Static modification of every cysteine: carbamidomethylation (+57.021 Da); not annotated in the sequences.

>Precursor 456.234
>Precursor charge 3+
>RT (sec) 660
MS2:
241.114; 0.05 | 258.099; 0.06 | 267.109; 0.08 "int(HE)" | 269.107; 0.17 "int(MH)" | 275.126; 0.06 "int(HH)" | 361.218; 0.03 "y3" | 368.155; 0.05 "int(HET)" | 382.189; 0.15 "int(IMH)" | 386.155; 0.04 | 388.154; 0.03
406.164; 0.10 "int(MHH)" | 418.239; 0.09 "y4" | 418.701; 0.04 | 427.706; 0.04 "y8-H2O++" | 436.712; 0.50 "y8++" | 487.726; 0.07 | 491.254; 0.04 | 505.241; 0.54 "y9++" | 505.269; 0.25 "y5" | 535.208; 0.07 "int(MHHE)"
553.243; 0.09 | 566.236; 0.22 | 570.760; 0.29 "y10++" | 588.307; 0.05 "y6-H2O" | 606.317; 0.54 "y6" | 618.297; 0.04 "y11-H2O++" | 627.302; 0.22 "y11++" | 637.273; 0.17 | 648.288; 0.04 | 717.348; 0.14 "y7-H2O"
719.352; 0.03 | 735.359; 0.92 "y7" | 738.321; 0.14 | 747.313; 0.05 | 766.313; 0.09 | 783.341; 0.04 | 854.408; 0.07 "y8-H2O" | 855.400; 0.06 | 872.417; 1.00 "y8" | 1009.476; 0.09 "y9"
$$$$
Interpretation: IIMHHETSGSVR
P(correct): 99%
Modified residues: none
Elemental formula: C57H95N19O18S
Theoretical neutral mass: 1365.6823 Da
Observed mass: 1365.680 Da
Order not fixed by the main ion series: S10-R12

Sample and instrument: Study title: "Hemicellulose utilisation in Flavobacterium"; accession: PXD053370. Derived from Flavobacterium sp. F52. Experimental condition: strain: DSM2064 (UW101); material: whole cells; medium: minimal A medium with glucose. The enzyme used for digestion was trypsin. Instrument used: Orbitrap Fusion.